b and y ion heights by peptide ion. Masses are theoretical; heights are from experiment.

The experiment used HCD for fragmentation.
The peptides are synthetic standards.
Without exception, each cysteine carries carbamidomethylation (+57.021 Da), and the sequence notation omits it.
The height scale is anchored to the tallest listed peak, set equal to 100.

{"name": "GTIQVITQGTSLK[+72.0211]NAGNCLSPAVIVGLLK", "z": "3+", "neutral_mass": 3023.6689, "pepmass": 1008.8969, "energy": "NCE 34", "peakList": [[147.113, 20, "y1"], [260.197, 26, "y2"], [272.160, 22, "b3"], [400.219, 17, "b4"], [430.302, 44, "y4"], [499.287, 34, "b5"], [529.371, 33, "y5"], [642.455, 36, "y6"], [909.613, 100, "y9"], [996.645, 95, "y10"], [999.547, 24, "b10"], [1109.729, 45, "y11"]]}

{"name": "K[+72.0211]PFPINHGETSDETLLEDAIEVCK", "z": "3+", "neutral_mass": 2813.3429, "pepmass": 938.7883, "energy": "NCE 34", "peakList": [[147.113, 14, "y1"], [298.176, 43, "b2"], [385.216, 13, "b6++"], [445.245, 100, "b3"], [453.745, 2, "b7++"], [482.256, 9, "b8++"], [546.777, 9, "b9++"], [597.301, 10, "b10++"], [655.381, 7, "b5"], [698.331, 45, "b12++"], [762.852, 38, "b13++"], [769.424, 11, "b6"], [811.385, 3, "y14++"], [813.376, 30, "b14++"], [869.918, 9, "b15++"], [906.483, 13, "b7"], [926.460, 4, "b16++"], [1048.495, 6, "b18++"], [1092.547, 16, "b9"], [1193.595, 9, "b10"], [1280.627, 3, "b11"], [1395.654, 8, "b12"], [1524.697, 8, "b13"], [1625.744, 5, "b14"], [1738.828, 3, "b15"]]}

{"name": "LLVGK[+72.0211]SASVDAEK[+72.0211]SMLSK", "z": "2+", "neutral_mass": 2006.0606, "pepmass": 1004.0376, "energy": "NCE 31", "peakList": [[147.113, 42, "y1"], [227.175, 100, "b2"], [234.145, 40, "y2"], [326.244, 6, "b3"], [347.229, 15, "y3"], [383.265, 9, "b4"], [478.269, 22, "y4"], [565.301, 26, "y5"], [590.300, 9, "y10++"], [670.413, 2, "b6"], [741.451, 9, "b7"], [765.406, 22, "b14++"], [765.417, 22, "y6"], [812.909, 6, "y14++"], [828.483, 2, "b8"], [841.419, 26, "y15++"], [890.953, 3, "y16++"], [894.460, 6, "y7"], [927.551, 4, "b9"], [947.496, 2, "y17++"], [965.497, 33, "y8"], [1042.578, 2, "b10"], [1080.524, 58, "y9"], [1179.593, 20, "y10"], [1266.625, 55, "y11"], [1337.662, 26, "y12"], [1424.694, 60, "y13"], [1624.810, 2, "y14"], [1681.831, 15, "y15"], [1773.930, 1, "b16"]]}

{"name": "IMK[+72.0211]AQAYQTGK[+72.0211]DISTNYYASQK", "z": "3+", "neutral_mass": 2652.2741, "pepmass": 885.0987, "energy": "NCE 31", "peakList": [[138.089, 1, "y2++"], [147.113, 19, "y1"], [245.132, 11, "b2"], [258.646, 1, "b4++"], [275.171, 13, "y2"], [322.675, 2, "b5++"], [358.194, 3, "b6++"], [362.203, 57, "y3"], [380.187, 1, "y6++"], [433.241, 45, "y4"], [437.209, 1, "y7++"], [439.726, 3, "b7++"], [445.248, 47, "b3"], [503.755, 1, "b8++"], [516.285, 21, "b4"], [554.279, 4, "b9++"], [587.791, 1, "y10++"], [596.304, 40, "y5"], [644.344, 21, "b5"], [682.848, 1, "b11++"], [715.381, 40, "b6"], [740.361, 1, "b12++"], [745.362, 4, "y12++"], [759.367, 24, "y6"], [773.873, 1, "y13++"], [824.397, 3, "y14++"], [873.410, 31, "y7"], [878.444, 25, "b7"], [888.426, 1, "y15++"], [969.958, 2, "y16++"], [974.458, 38, "y8"], [1005.476, 1, "y17++"], [1006.503, 10, "b8"], [1029.496, 1, "b17++"], [1061.490, 100, "y9"], [1069.505, 1, "y18++"], [1107.550, 6, "b9"], [1146.546, 1, "b19++"], [1164.572, 7, "b10"], [1174.574, 22, "y10"], [1270.602, 1, "y21++"], [1289.601, 35, "y11"], [1364.688, 1, "b11"], [1479.715, 3, "b12"], [1489.717, 5, "y12"], [1546.738, 9, "y13"], [1592.799, 1, "b13"], [1647.786, 7, "y14"]]}

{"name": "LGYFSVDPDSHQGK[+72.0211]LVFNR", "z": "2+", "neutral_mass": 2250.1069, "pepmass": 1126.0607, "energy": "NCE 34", "peakList": [[171.113, 3, "b2"], [175.119, 32, "y1"], [289.162, 8, "y2"], [334.176, 41, "b3"], [436.230, 34, "y3"], [535.299, 22, "y4"], [629.339, 7, "y10++"], [648.383, 15, "y5"], [735.378, 22, "y12++"], [848.499, 5, "y6"], [905.520, 35, "y7"], [1033.579, 28, "y8"], [1170.638, 16, "y9"], [1257.670, 45, "y10"], [1372.697, 6, "y11"], [1469.750, 100, "y12"], [1584.776, 18, "y13"], [1770.877, 9, "y15"]]}

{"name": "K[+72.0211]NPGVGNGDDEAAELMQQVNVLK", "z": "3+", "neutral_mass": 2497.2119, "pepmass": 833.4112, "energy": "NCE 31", "peakList": [[147.113, 78, "y1"], [260.197, 89, "y2"], [315.166, 100, "b2"], [359.265, 22, "y3"], [370.190, 4, "b7++"], [398.701, 6, "b8++"], [412.219, 7, "b3"], [414.751, 3, "y7++"], [469.241, 29, "b4"], [473.308, 76, "y4"], [480.271, 9, "y8++"], [513.728, 8, "b10++"], [536.813, 1, "y9++"], [568.309, 92, "b5"], [572.377, 52, "y5"], [578.249, 21, "b11++"], [613.768, 38, "b12++"], [625.330, 13, "b6"], [636.853, 1, "y11++"], [649.286, 16, "b13++"], [700.435, 50, "y6"], [713.808, 7, "b14++"], [736.893, 1, "y13++"], [739.373, 14, "b7"], [770.350, 2, "b15++"], [796.395, 12, "b8"], [828.494, 82, "y7"], [835.870, 1, "b16++"], [911.422, 9, "b9"], [959.534, 91, "y8"], [963.929, 4, "b18++"], [1013.463, 2, "b19++"], [1015.497, 1, "y19++"], [1026.449, 21, "b10"], [1072.618, 46, "y9"], [1092.534, 9, "y21++"], [1120.018, 5, "b21++"], [1155.491, 24, "b11"], [1201.661, 23, "y10"], [1226.528, 31, "b12"], [1272.698, 24, "y11"], [1297.566, 8, "b13"], [1343.735, 5, "y12"], [1426.608, 24, "b14"], [1472.778, 2, "y13"], [1539.692, 4, "b15"], [1587.805, 1, "y14"], [1670.733, 2, "b16"], [1798.791, 1, "b17"], [1926.850, 1, "b18"]]}

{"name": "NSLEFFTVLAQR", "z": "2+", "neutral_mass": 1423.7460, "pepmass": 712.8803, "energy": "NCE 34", "peakList": [[175.119, 44, "y1"], [202.082, 30, "b2"], [303.178, 8, "y2"], [315.166, 35, "b3"], [374.215, 23, "y3"], [444.209, 15, "b4"], [487.299, 25, "y4"], [586.367, 21, "y5"], [687.415, 46, "y6"], [834.483, 71, "y7"], [839.393, 3, "b7"], [981.552, 100, "y8"], [1110.594, 83, "y9"], [1223.678, 24, "y10"]]}

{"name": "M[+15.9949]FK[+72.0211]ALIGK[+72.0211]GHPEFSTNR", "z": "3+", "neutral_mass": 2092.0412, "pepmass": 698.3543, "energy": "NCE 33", "peakList": [[175.119, 8, "y1"], [289.162, 1, "y2"], [295.111, 6, "b2"], [390.210, 2, "y3"], [425.231, 1, "b7++"], [425.706, 6, "y7++"], [477.242, 6, "y4"], [494.236, 7, "y8++"], [495.227, 30, "b3"], [522.747, 3, "y9++"], [553.799, 1, "b9++"], [566.264, 7, "b4"], [622.805, 7, "y10++"], [624.310, 16, "y5"], [651.315, 43, "y11++"], [679.348, 3, "b5"], [707.857, 37, "y12++"], [753.353, 6, "y6"], [764.399, 26, "y13++"], [792.432, 1, "b6"], [799.918, 43, "y14++"], [850.405, 100, "y7"], [852.427, 6, "b14++"], [899.976, 14, "y15++"], [973.510, 8, "y16++"], [987.464, 11, "y8"], [1044.486, 24, "y9"], [1106.591, 1, "b9"], [1244.602, 4, "y10"], [1301.623, 22, "y11"], [1414.707, 6, "y12"], [1527.791, 2, "y13"], [1598.828, 1, "y14"]]}

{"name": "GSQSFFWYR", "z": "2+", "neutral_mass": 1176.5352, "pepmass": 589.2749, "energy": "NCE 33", "peakList": [[145.061, 11, "b2"], [175.119, 48, "y1"], [273.119, 3, "b3"], [338.182, 27, "y2"], [360.151, 3, "b4"], [524.262, 45, "y3"], [671.330, 71, "y4"], [818.398, 56, "y5"], [905.430, 100, "y6"], [1033.489, 13, "y7"]]}

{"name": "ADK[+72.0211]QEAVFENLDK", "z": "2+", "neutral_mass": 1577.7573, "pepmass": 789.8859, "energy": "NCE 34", "peakList": [[147.113, 65, "y1"], [187.071, 11, "b2"], [262.140, 33, "y2"], [375.224, 21, "y3"], [383.193, 11, "y6++"], [387.187, 100, "b3"], [489.267, 50, "y4"], [515.246, 29, "b4"], [618.309, 38, "y5"], [644.289, 10, "b5"], [765.378, 98, "y6"], [864.446, 62, "y7"], [935.483, 91, "y8"], [1064.526, 91, "y9"], [1192.584, 35, "y10"]]}

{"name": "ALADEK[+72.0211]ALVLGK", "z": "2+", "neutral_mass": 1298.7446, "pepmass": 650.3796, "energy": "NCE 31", "peakList": [[147.113, 20, "y1"], [185.128, 100, "b2"], [204.134, 37, "y2"], [256.166, 12, "b3"], [317.218, 36, "y3"], [371.193, 5, "b4"], [400.766, 4, "y7++"], [416.287, 24, "y4"], [465.287, 3, "y8++"], [500.235, 6, "b5"], [522.800, 2, "y9++"], [529.371, 13, "y5"], [558.319, 10, "y10++"], [600.408, 29, "y6"], [614.861, 3, "y11++"], [700.351, 12, "b6"], [771.388, 8, "b7"], [800.524, 12, "y7"], [884.472, 2, "b8"], [929.567, 13, "y8"], [983.541, 3, "b9"], [1044.594, 33, "y9"], [1096.625, 1, "b10"], [1115.631, 43, "y10"], [1228.715, 1, "y11"]]}

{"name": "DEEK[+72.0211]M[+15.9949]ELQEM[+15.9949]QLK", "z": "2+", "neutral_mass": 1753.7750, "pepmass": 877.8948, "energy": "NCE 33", "peakList": [[147.113, 100, "y1"], [245.077, 50, "b2"], [535.291, 20, "y4"], [664.333, 40, "y5"], [792.392, 47, "y6"], [905.476, 33, "y7"], [1034.519, 61, "y8"], [1181.554, 39, "y9"]]}

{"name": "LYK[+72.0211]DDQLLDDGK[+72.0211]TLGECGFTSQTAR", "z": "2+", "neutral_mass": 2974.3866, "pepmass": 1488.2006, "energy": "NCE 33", "peakList": [[175.119, 62, "y1"], [246.156, 31, "y2"], [277.155, 16, "b2"], [347.204, 78, "y3"], [475.262, 33, "y4"], [477.271, 100, "b3"], [562.294, 92, "y5"], [592.298, 42, "b4"], [663.342, 74, "y6"], [707.325, 26, "b5"], [835.383, 41, "b6"], [867.432, 56, "y8"], [948.467, 55, "b7"], [1061.551, 37, "b8"], [1213.527, 53, "y11"]]}